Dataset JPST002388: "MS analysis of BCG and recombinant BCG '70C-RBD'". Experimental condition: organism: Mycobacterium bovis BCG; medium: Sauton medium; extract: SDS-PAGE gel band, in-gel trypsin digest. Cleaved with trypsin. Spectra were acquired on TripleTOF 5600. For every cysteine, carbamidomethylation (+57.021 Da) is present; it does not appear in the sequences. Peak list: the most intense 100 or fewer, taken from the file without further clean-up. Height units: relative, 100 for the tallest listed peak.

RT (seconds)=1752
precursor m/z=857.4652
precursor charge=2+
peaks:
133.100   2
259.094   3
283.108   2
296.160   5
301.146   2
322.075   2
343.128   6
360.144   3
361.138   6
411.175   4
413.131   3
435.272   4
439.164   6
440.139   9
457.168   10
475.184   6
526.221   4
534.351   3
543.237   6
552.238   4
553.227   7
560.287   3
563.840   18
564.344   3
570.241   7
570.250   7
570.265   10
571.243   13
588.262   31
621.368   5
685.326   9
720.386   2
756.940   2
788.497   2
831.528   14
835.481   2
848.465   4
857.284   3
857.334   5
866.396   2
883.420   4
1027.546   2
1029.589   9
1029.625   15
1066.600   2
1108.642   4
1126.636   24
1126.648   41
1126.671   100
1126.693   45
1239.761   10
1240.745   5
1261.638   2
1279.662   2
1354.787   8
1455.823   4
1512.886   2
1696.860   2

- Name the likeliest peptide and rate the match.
  NSGTDLPPTPISVIFR (confident)

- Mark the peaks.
  - PPT internal, 296.16
- b4-NH3, 343.13
- b4, 360.14
- SGTD internal, 361.14
- y3, 435.27
- b5-H2O, 457.17
- b5, 475.18
- y4, 534.35
- y10++, 563.84
- y10++ iso1, 564.34
- b6-H2O, 570.25
- b6-NH3, 571.24
- b6, 588.26
- y5, 621.37
- b7, 685.33
- y14++, 756.94
- y7, 831.53
- precursor-H2O++, 848.47
- b9-NH3, 866.40
- b9, 883.42
- y9, 1029.63
- y10-H2O, 1108.64
- y10, 1126.67
- y11, 1239.76
- b13-H2O, 1261.64
- b13, 1279.66
- y12, 1354.79
- y13, 1455.82

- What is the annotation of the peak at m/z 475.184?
  m/z 475.184 is labelled b5, which refers to the first 5 residues (NSGTD), charge 1+.

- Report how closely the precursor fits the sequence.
  m/z calculated: 857.4621. Resulting error: +3.6 ppm.